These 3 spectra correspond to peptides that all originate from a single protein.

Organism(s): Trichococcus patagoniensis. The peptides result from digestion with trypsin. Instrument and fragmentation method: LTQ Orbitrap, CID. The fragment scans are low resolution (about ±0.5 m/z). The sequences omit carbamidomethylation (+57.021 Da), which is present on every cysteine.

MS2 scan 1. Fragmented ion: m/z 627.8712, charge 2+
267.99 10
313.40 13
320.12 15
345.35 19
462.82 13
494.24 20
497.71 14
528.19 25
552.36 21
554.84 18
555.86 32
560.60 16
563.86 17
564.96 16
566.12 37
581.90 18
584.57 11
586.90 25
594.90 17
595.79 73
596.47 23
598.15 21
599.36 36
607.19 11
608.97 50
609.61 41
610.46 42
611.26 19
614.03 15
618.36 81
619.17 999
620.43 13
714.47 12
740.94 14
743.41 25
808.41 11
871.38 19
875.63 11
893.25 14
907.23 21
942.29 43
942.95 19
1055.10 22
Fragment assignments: 743.41 y7, 528.19 y10++, 566.12 b6-NH3, 619.17 precursor-H2O++
Likeliest peptide: QAIAQAQKAGIR [firm]

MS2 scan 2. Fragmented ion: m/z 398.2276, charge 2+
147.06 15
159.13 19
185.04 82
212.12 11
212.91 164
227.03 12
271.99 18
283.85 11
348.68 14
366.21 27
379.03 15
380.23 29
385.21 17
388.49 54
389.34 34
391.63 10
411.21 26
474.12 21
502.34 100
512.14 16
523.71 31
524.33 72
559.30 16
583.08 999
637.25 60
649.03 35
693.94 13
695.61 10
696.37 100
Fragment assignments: 583.08 y5, 696.37 y6, 212.91 b2, 502.34 b5, 649.03 b6, 185.04 a2, 474.12 a5
Likeliest peptide: VLAM[+15.9949]AFK [firm]

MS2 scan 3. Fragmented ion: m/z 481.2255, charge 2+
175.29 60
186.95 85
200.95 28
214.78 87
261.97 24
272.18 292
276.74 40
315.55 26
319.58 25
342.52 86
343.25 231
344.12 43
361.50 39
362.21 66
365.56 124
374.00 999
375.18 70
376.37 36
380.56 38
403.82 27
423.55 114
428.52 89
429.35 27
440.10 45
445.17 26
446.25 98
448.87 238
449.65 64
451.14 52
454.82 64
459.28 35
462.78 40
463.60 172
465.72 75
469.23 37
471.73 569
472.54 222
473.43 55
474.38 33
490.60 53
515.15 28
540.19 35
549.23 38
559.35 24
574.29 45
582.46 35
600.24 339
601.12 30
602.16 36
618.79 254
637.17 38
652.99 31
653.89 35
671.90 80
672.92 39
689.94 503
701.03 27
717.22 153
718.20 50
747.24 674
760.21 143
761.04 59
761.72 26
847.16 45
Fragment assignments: 272.18 y2, 343.25 y3, 600.24 y5, 747.24 y6, 374.00 y6++, 423.55 y7++, 214.78 b2, 362.21 b3, 689.94 b6, 602.16 b5-NH3, 186.95 a2, 471.73 precursor-H2O++
Likeliest peptide: DVM[+15.9949]EQAPR [firm]

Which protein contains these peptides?
P-type Ca(2+) transporter (C8U37_10563, A0A2T5IMW7).

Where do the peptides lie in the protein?
VLAMAFK (486-492), QAIAQAQKAGIR (528-539), DVMEQAPR (733-740).

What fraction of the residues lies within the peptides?
Out of 890 residues, 27; that is 3%.